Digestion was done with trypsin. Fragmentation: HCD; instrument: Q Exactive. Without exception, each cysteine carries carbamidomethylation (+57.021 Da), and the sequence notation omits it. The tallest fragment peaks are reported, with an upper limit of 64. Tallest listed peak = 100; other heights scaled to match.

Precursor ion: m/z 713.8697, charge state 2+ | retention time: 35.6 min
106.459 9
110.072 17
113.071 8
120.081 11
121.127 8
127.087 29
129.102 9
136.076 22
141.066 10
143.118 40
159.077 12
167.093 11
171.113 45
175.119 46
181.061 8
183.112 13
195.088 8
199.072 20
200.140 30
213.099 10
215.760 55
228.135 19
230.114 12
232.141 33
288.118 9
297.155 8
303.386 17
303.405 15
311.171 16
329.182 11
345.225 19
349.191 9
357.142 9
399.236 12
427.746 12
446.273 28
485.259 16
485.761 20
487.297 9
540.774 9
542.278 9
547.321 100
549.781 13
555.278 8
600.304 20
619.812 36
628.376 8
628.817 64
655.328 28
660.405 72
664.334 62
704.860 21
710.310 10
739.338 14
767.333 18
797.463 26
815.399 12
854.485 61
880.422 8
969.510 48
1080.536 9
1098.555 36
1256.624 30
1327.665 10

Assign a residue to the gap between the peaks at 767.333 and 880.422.
Gap of 113.089 observed, consistent with residue mass 113.084 for leucine or isoleucine (L/I).

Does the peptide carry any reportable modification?
No modifications to list.

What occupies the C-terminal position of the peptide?
It is arginine (R).

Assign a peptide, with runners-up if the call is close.
VAGTEDGHITTLGR, probability 99%

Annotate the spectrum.
547.321 = y5; 660.405 = y6; 628.817 = y12(2+); 664.334 = y13(2+); 854.485 = y8; 969.510 = y9; 175.119 = y1; 171.113 = b2; 143.118 = a2; 619.812 = y12-H2O(2+); 1098.555 = y10; 232.141 = y2; 1256.624 = y12; 200.140 = a3; 446.273 = y4; 655.328 = y13-H2O(2+); 797.463 = y7; 704.860 = p-H2O(2+); 600.304 = y11(2+); 345.225 = y3; 228.135 = b3; 767.333 = b8; 110.072 = immonium H; 311.171 = b4-H2O; 485.259 = y9(2+); 739.338 = a8; 549.781 = y10(2+); 230.114 = internal AGT; 427.746 = y8(2+); 399.236 = y7(2+); 159.077 = internal GT; 167.093 = internal GH-CO; 329.182 = b4; 141.066 = internal GT-H2O; 1327.665 = y13; 1080.536 = y10-H2O; 540.774 = y10-H2O(2+); 288.118 = internal GTE; 880.422 = b9; 195.088 = internal GH

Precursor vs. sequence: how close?
From the calculated m/z, 713.8679, an error of +2.6 ppm follows.

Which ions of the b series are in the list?
b2, b3, b4, b8 and b9.

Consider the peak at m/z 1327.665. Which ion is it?
The identity of the m/z 1327.665 peak is y13: the last 13 residues (AGTEDGHITTLGR), charge 1+.